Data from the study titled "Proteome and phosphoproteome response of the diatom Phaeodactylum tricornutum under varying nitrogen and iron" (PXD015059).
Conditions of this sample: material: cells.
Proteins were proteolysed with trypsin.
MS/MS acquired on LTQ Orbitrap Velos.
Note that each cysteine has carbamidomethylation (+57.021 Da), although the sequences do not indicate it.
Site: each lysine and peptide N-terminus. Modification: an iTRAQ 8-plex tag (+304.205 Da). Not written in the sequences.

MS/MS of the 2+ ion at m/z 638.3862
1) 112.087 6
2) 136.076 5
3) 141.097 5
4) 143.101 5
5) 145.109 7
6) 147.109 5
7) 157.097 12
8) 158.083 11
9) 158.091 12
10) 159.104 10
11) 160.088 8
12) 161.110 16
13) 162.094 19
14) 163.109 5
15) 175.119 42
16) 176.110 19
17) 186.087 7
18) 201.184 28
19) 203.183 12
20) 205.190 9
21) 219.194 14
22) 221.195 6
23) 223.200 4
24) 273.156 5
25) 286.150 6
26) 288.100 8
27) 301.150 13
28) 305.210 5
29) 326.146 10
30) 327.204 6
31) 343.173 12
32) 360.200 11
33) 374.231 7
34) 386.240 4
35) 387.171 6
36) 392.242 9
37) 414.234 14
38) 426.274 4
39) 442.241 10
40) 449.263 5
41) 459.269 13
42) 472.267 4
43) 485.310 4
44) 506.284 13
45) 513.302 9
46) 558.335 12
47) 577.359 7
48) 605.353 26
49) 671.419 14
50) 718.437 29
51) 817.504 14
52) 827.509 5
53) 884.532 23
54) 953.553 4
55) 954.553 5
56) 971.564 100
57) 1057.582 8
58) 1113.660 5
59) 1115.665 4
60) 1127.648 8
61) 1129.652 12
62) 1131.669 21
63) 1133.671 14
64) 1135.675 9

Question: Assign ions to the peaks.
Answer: 175.119 y1, 360.200 y3, 459.269 y4, 558.335 y5, 671.419 y6, 827.509 y8, 884.532 y9, 392.242 b1, 449.263 b2, 506.284 b3, 605.353 b4, 718.437 b5, 817.504 b6, 158.091 y1-NH3, 286.150 y2-NH3, 343.173 y3-NH3, 442.241 y4-NH3, 577.359 a4, 327.204 GGVL internal, 112.087 imm(R-NH3), 305.210 whole tag

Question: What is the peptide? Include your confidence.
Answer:
  SGGVLVVGQR (confident)

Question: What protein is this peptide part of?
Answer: Damage-specific DNA binding protein 1 (DDB1, B7G6V5), residues 273 to 282.

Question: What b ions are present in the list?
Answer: b1, b2, b3, b4, b5 and b6.

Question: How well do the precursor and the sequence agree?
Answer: Expected m/z 638.3879; deviation -2.7 ppm.